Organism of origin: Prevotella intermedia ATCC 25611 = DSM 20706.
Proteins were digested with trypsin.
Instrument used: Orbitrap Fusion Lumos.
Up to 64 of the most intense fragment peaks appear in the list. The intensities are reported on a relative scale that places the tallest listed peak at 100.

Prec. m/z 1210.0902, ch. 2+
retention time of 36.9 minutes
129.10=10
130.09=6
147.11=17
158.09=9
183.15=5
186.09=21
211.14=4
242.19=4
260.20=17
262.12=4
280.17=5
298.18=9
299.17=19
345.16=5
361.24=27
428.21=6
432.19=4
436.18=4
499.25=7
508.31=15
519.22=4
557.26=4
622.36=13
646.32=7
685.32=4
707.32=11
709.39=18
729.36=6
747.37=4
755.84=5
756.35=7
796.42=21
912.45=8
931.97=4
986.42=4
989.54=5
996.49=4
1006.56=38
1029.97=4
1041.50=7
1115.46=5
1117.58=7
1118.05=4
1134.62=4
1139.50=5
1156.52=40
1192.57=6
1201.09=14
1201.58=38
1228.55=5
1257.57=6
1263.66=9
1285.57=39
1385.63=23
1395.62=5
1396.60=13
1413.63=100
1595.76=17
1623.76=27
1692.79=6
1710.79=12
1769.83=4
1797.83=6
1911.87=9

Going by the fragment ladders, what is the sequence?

In neutral form, the 2+ precursor at m/z 1210.0902 has a mass of 2418.166 Da.

In the y series, reading runs from the C-terminus and begins at water plus a proton (19.018):
y1 147.11: +128.09 = K
y2 260.20: +113.09 = L/I
y3 361.24: +101.04 = T
y4 508.31: +147.07 = F
y5 622.36: +114.05 = N
y6 709.39: +87.03 = S
y7 796.42: +87.03 = S
y9 1006.56: +210.14 = possibly L/I + P
y10 1134.62: +128.06 = Q
y11 1263.66: +129.04 = E
Subtract the last y ion from the whole peptide (MH+): 1155.51 = an unread stretch

b series (read from the N-terminus; start 1.007, a proton):
b2 186.09: +185.08 = possibly A + N, or G + Q
b3 299.17: +113.08 = L/I
b4 428.21: +129.04 = E
b5 557.26: +129.05 = E
b6 685.32: +128.06 = Q
b7 756.35: +71.03 = A
b8 912.45: +156.10 = R
b9 1041.50: +129.05 = E
b10 1156.52: +115.02 = D
b11 1285.57: +129.05 = E
b12 1413.63: +128.06 = Q
b14 1623.76: +210.13 = possibly L/I + P
b15 1710.79: +87.03 = S
b16 1797.83: +87.04 = S
b17 1911.87: +114.04 = N

Sequence with mass gaps: <gap 185.08>LEEQAREDEQ<gap 210.13>SSNFTLK. Leu and Ile weigh the same, so both are written L.

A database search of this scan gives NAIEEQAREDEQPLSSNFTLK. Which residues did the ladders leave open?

185.08 Da is NA, whose residues add up to 185.080.
210.13 Da is PL, whose residues add up to 210.137.
The peptide's calculated mass is 2418.166 Da.

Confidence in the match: high, 99%
Fragment assignments: y1 = 147.11 | y2 = 260.20 | y3 = 361.24 | y4 = 508.31 | y5 = 622.36 | y6 = 709.39 | y7 = 796.42 | y9 = 1006.56 | y10 = 1134.62 | y11 = 1263.66 | y16^2 = 931.97 | y17^2 = 996.49 | b2 = 186.09 | b3 = 299.17 | b4 = 428.21 | b5 = 557.26 | b6 = 685.32 | b7 = 756.35 | b8 = 912.45 | b9 = 1041.50 | b10 = 1156.52 | b11 = 1285.57 | b12 = 1413.63 | b12^2 = 707.32 | b13^2 = 755.84 | b14 = 1623.76 | b15 = 1710.79 | b16 = 1797.83 | b17 = 1911.87 | b18^2 = 1029.97 | y1-H2O = 129.10 | y1-NH3 = 130.09 | y2-H2O = 242.19 | y9-NH3 = 989.54 | b10-NH3 = 1139.50 | b12-H2O = 1395.62 | b12-NH3 = 1396.60 | b15-H2O = 1692.79 | a2 = 158.09 | a11 = 1257.57 | a12 = 1385.63 | a14 = 1595.76 | a16 = 1769.83 | parent-H2O^2 = 1201.09 | parent-NH3^2 = 1201.58 | internal PL-CO = 183.15 | internal PL = 211.14 | internal NF = 262.12 | internal PLS-H2O = 280.17 | internal PLS = 298.18 | internal SSNF = 436.18 | internal PLSSN = 499.25 | internal PLSSNF = 646.32